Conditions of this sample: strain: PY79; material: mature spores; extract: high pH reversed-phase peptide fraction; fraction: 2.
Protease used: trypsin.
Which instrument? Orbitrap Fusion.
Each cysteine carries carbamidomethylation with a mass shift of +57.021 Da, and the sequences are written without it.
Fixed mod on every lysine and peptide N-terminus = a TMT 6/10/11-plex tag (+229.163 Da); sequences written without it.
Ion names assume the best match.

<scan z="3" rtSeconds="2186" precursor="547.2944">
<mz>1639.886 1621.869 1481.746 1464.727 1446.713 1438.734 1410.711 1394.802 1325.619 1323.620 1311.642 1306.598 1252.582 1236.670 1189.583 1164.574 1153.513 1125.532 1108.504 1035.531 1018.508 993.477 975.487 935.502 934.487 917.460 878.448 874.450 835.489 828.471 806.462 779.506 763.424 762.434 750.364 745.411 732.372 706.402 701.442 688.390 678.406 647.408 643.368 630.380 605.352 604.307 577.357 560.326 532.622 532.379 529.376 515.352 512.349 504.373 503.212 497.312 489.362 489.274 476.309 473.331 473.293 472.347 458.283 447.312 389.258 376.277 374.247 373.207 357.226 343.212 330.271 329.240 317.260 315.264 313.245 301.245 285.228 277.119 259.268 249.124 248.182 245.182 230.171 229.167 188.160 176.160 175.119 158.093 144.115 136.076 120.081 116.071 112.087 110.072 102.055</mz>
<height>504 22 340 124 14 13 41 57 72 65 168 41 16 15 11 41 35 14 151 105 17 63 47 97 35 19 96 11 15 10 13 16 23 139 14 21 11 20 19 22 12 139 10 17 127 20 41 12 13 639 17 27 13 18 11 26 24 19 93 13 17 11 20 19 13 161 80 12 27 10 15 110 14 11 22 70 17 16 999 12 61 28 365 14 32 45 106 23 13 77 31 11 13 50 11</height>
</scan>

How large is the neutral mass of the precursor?
1638.861 Da, calculated as (m/z − 1.00728) × 3.

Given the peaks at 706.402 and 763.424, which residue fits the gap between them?
The gap amounts to 57.022; the matching residue is glycine (G) at residue mass 57.021.

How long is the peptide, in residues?
Peptide length = 10 residues.

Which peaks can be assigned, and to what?
175.119 y1
532.379 y2
647.408 y3
762.434 y4
934.487 y6
1035.531 y7
1164.574 y8
1311.642 y9
329.240 b1
476.309 b2
605.352 b3
706.402 b4
763.424 b5
878.448 b6
993.477 b7
1108.504 b8
158.093 y1-17
515.352 y2-17
630.380 y3-17
373.207 y4-17(2+)
917.460 y6-17
1018.508 y7-17
688.390 b4-18
745.411 b5-18
301.245 a1
577.357 a3
678.406 a4
1639.886 p
102.055 imm(E)
112.087 imm(R-17)
120.081 imm(F)
230.171 intact tag

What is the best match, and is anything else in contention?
{"VFETGDDDKR": "99%"}

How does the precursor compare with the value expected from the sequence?
Since the calculated m/z is 547.2946, the error works out to -0.3 ppm.

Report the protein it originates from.
Uncharacterized HTH-type transcriptional regulator YugG (yugG, O05236), residues 152 to 161.

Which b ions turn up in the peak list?
b1, b2, b3, b4, b5, b6, b7 and b8.

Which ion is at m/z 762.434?
m/z 762.434 corresponds to y4, i.e. the last 4 residues (DDKR), charge 1+.